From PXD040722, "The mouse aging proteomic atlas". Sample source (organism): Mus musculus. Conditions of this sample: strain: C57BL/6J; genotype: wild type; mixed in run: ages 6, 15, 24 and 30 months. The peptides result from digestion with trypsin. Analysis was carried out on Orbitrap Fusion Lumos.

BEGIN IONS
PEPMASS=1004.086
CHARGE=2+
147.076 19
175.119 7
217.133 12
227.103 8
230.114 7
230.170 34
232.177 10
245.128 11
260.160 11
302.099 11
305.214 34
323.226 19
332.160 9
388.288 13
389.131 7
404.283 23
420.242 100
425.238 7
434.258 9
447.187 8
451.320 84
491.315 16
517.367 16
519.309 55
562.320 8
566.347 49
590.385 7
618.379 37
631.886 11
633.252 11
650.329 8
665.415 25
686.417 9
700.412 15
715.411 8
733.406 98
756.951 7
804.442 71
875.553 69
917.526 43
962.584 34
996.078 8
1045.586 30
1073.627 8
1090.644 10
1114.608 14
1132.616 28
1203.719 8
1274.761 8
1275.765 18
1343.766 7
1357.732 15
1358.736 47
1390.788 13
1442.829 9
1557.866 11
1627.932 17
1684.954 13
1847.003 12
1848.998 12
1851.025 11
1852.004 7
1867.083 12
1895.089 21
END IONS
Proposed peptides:
1. [TMTpro]-DVVDALQSPLVDK[TMTpro] | very high, 99%
Calculated mass: 2006.1545 Da | Protein's organism: Mus musculus | Precursor neutral mass: 2006.157 Da | Order taken from the database: P9-L10
Ion assignments: 451.320 y1 | 566.347 y2 | 665.415 y3 | 875.553 y5 | 962.584 y6 | 1090.644 y7 | 1203.719 y8 | 1274.761 y9 | 420.242 b1 | 519.309 b2 | 618.379 b3 | 733.406 b4 | 804.442 b5 | 917.526 b6 | 1045.586 b7 | 1132.616 b8 | 1114.608 b8-H2O | 491.315 a2 | 590.385 a3 | 425.238 PLVD internal | 305.214 intact tag